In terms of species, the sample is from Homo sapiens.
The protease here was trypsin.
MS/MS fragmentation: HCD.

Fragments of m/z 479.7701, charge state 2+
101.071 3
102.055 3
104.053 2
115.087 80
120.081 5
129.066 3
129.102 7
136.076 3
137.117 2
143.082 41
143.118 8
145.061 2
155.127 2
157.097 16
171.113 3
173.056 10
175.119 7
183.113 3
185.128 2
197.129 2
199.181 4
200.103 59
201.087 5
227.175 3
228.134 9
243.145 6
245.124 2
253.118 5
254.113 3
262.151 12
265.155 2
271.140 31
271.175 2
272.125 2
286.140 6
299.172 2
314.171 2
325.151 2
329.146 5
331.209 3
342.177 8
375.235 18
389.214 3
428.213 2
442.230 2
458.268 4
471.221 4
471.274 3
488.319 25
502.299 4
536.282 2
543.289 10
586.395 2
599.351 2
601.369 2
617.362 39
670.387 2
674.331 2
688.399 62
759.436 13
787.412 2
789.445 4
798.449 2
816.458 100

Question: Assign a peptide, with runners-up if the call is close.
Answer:
  [Carbamyl]-VGAAEIISR (almost certain)

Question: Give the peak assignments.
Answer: int GA-CO 101.071, imm(E) 102.055, a1 115.087, int GA 129.066, b1 143.082, y1 175.119, int II-CO 199.181, b2 200.103, int AE 201.087, int II 227.175, a3 243.145, y2-NH3 245.124, int AAE-H2O 254.113, y2 262.151, b3 271.140, int AAE 272.125, int AEI 314.171, int GAAE 329.146, b4 342.177, y3 375.235, b5 471.221, y4 488.319, y5-H2O 599.351, y5 617.362, y6-H2O 670.387, y6 688.399, y7 759.436, y8-H2O 798.449, y8 816.458

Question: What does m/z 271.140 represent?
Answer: m/z 271.140 is labelled b3, which refers to the first 3 residues (VGA), charge 1+.